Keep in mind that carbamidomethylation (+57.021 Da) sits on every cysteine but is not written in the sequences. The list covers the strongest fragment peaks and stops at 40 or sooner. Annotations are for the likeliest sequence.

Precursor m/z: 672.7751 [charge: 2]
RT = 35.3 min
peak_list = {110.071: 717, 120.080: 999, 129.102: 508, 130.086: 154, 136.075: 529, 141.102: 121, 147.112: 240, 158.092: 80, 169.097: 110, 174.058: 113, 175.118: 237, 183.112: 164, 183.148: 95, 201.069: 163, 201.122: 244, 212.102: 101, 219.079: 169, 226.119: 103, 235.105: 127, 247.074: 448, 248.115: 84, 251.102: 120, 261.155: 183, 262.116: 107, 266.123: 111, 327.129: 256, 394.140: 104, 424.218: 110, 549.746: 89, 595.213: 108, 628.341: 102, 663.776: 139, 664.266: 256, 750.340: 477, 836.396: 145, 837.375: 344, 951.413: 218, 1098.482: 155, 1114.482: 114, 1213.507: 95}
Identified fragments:
m/z 147.112: y1 +K
m/z 261.155: y2 +N
m/z 424.218: y3 +Y
m/z 750.340: y6 +PND
m/z 837.375: y7 +S
m/z 951.413: y8 +N
m/z 1098.482: y9 +F
m/z 549.746: y9^2
m/z 1213.507: y10 +D
m/z 247.074: b2 +MD
m/z 394.140: b3 +F
m/z 595.213: b5 +NS
m/z 129.102: y1-H2O
m/z 130.086: y1-NH3
m/z 219.079: a2
m/z 663.776: parent-H2O^2
m/z 664.266: parent-NH3^2
m/z 212.102: internal PN
m/z 262.116: internal FN
m/z 327.129: internal PND
m/z 120.080: immonium F
m/z 136.075: immonium Y
Ranked matches:
1) MDFNSPNDYNK [99%]
Modifications: none
Elemental formula: C57H81N15O21S
Explained intensity: 66%
Backbone bonds with an ion: 8 of 10
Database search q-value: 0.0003
Termini: one end was not made by the enzyme

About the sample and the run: The biological source of the sample is Homo sapiens. Sample details: strain: Expi293F; material: purified recombinant PBAF complex bound to acetylated nucleosome; treatment: DSS cross-linking with ADP-BeF3. Protease used: trypsin. Acquisition details: instrument Q Exactive, fragmentation HCD.